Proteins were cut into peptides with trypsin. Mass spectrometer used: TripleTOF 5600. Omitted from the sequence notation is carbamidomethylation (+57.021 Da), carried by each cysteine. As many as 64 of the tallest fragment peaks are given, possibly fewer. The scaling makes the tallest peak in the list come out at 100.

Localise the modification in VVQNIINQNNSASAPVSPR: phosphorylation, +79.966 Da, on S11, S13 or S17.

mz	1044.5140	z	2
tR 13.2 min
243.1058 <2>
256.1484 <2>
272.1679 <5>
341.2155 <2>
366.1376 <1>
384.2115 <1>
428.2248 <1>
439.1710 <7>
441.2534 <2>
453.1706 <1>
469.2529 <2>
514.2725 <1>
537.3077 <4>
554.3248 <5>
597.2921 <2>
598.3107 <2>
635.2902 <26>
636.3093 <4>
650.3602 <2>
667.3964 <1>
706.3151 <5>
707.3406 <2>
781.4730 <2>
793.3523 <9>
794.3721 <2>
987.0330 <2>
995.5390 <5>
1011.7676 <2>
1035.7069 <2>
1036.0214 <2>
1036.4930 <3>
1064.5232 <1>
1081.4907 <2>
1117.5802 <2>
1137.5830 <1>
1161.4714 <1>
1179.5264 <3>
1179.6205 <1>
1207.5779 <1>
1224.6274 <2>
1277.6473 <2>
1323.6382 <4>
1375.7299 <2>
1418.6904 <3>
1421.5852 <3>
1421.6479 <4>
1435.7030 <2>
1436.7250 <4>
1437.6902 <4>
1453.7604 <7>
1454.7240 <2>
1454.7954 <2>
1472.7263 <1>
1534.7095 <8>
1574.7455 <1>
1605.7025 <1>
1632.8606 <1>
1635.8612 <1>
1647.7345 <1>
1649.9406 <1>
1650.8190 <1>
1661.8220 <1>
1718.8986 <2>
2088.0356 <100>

The modification is on S17: VVQNIINQNNSASAPVS(ph)PR. y3 at 439.1710, y5 at 635.2902 and b14 at 1453.7604 can be matched with the modification on S17, but not with it on S13. When tested against y5 at 635.2902, y7 at 793.3523 and b14 at 1453.7604, the placement at S17 holds and the placement at S11 does not.

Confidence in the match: very strong
Labelled peaks:
272.17 y2
341.22 internal NII
439.17 y3
441.25 b4
537.31 b5-NH3
554.32 b5
635.29 y5
706.32 y6
793.35 y7
995.54 precursor-H3PO4++
1036.02 precursor-NH3++
1137.58 b10
1179.53 y11
1224.63 b11
1277.65 b12-H2O
1323.64 y13-H3PO4
1435.70 b14-H2O
1436.73 b14-NH3
1453.76 b14
1534.71 y14
1632.86 b16-NH3
1718.90 b17-H3PO4